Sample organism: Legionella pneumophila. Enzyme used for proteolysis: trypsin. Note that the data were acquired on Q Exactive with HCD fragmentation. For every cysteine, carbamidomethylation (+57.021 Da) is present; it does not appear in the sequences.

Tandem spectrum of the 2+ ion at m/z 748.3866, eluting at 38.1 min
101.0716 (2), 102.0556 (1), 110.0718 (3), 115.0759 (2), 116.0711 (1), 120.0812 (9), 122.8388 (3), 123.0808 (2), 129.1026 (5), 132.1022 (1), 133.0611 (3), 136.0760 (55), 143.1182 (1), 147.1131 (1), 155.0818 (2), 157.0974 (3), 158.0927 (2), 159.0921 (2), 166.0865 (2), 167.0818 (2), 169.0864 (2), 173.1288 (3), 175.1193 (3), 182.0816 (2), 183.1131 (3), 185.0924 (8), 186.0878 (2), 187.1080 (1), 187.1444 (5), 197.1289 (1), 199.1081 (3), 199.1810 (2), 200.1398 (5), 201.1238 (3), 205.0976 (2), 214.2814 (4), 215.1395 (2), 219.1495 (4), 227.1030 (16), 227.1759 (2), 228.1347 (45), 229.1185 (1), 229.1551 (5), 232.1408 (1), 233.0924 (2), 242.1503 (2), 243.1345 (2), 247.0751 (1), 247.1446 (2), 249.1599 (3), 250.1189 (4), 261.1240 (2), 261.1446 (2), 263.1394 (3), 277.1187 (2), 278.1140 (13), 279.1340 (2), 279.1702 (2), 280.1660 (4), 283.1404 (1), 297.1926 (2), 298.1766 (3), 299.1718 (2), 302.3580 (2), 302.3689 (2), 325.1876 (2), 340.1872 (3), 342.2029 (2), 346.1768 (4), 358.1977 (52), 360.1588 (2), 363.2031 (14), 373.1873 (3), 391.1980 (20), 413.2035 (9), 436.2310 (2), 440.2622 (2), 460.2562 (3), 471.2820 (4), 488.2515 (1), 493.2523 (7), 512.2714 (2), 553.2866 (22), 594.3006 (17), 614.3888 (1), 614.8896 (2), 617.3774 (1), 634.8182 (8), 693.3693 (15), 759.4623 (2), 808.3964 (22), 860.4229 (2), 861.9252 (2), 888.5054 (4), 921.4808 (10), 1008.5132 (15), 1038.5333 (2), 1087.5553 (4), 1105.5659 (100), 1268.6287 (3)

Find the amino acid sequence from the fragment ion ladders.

Precursor at m/z 748.3866 and 2+, hence neutral mass 1494.759 Da.

y-ion ladder, read starting at the C-terminus, from H2O plus a proton (19.018):
y1 175.1193: +156.1015 = R
y2 232.1408: +57.0215 = G
y4 436.2310: +204.0902 = a gap that fits F + G (order open)
y5 493.2523: +57.0213 = G
y6 594.3006: +101.0483 = T
y7 693.3693: +99.0687 = V
y8 808.3964: +115.0271 = D
y9 921.4808: +113.0844 = L/I
y10 1008.5132: +87.0324 = S
y11 1105.5659: +97.0527 = P
y12 1268.6287: +163.0628 = Y
MH+ minus the last y ion: 227.14 = a gap that fits A + R, or L/I + N, or Q + V (order open)

The b-ion series, read from the N-terminus, with a start of 1.007 (one proton):
b? 228.1347: +227.1274 = a gap that fits A + R, or L/I + N, or Q + V (order open)
b? 391.1980: +163.0633 = Y
b? 488.2515: +97.0535 = P

Putting the steps together: (227.1274 Da)YPSLDVTG(204.0902 Da)GR. This is not a full sequence. Each L may be isoleucine.

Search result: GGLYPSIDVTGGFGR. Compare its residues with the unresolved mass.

227.1274: GGL, 227.127 by calculation
204.0902: GF, 204.090 by calculation
Its calculated mass is 1494.747 Da, and the precursor gives 1494.759.

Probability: 99%
Peaks accounted for: F immonium at 120.0812, Y immonium at 136.0760, PS-CO internal at 157.0974, y1-NH3 at 158.0927, PS-H2O internal at 167.0818, SI-CO internal at 173.1288, y1 at 175.1193, SI-H2O internal at 183.1131, PS internal at 185.0924, a3 at 200.1398, SI internal at 201.1238, GF internal at 205.0976, b3 at 228.1347, ID internal at 229.1185, y2 at 232.1408, YP internal at 261.1240, PSI-H2O internal at 280.1660, PSI internal at 298.1766, a4 at 363.2031, b4-H2O at 373.1873, b4 at 391.1980, PSID internal at 413.2035, y4 at 436.2310, a5 at 460.2562, b5 at 488.2515, y5 at 493.2523, PSIDV internal at 512.2714, y11²⁺ at 553.2866, y6 at 594.3006, y12²⁺ at 634.8182, y7 at 693.3693, y8 at 808.3964, y9 at 921.4808, y10 at 1008.5132, y11-H2O at 1087.5553, y11 at 1105.5659, y12 at 1268.6287